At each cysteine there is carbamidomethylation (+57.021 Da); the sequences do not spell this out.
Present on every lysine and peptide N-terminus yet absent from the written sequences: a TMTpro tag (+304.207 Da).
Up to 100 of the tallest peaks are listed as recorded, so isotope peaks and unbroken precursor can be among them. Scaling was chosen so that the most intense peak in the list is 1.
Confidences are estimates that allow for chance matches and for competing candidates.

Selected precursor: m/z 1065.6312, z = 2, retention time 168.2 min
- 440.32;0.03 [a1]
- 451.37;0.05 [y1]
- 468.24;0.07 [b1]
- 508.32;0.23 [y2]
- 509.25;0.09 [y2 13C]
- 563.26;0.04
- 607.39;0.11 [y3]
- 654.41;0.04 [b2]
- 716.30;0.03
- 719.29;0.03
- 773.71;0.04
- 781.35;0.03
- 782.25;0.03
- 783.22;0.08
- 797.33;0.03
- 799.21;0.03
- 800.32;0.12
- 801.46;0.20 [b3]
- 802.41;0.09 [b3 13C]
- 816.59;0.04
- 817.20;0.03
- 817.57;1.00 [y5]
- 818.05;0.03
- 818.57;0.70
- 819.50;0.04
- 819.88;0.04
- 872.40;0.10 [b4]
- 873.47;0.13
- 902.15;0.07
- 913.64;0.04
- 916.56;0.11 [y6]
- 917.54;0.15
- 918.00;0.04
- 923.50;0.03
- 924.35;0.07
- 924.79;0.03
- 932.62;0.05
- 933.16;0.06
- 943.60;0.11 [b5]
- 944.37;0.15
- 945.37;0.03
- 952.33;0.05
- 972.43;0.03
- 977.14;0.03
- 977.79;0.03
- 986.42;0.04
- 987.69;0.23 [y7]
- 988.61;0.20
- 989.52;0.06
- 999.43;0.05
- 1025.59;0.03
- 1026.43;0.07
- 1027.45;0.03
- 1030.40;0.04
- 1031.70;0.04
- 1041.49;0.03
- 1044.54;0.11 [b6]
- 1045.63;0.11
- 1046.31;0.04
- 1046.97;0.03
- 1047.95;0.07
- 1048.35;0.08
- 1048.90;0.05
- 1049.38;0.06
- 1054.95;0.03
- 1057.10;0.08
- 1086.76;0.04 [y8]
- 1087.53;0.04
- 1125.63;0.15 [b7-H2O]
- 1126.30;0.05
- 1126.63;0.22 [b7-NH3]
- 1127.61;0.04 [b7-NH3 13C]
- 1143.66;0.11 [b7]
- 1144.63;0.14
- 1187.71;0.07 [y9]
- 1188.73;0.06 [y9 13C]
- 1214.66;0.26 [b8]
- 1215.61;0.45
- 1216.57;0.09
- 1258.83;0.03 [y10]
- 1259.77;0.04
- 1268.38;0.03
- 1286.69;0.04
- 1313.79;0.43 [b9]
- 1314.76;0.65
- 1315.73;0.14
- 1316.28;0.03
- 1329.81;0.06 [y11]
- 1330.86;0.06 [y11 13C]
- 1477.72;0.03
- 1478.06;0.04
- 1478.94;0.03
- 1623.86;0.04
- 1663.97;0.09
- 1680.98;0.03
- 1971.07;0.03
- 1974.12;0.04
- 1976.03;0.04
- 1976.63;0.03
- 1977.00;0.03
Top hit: YWFAATVAVPLVGK (0.99)
Elemental formula: C92[13C]14H162N18[15N]4O23
Monoisotopic mass: 2129.2534 Da
Share of listed intensity explained: 42%
Bonds covered: 12 of 13
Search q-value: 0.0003
From protein: Derlin-1 (DERL1, Q9BUN8)
Residues the ladder does not order: P10-L11

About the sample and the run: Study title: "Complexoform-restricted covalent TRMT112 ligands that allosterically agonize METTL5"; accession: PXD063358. Sample from Homo sapiens. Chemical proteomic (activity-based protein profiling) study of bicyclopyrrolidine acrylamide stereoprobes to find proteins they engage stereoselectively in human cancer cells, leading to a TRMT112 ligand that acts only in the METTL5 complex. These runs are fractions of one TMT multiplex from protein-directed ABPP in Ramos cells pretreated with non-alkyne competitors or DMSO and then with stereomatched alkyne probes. Recorded for this sample: strain: Ramos; material: cells; extract: streptavidin enrichment of probe-labelled proteins (protein-directed ABPP); method: TMT multiplex, MS3, Orbitrap; multiplexed conditions: DMSO or competitors FWG-1A, FWG-1B, FWG-2A, FWG-2B (50 µM, 3 h) followed by alkyne probes FWG-3A, FWG-3B, FWG-4A, FWG-4B (10 µM, 1 h); fraction: 03. Cleaved with trypsin. Precursor fragmentation: CID. Fragments were measured at unit resolution, so match them within 0.5 m/z.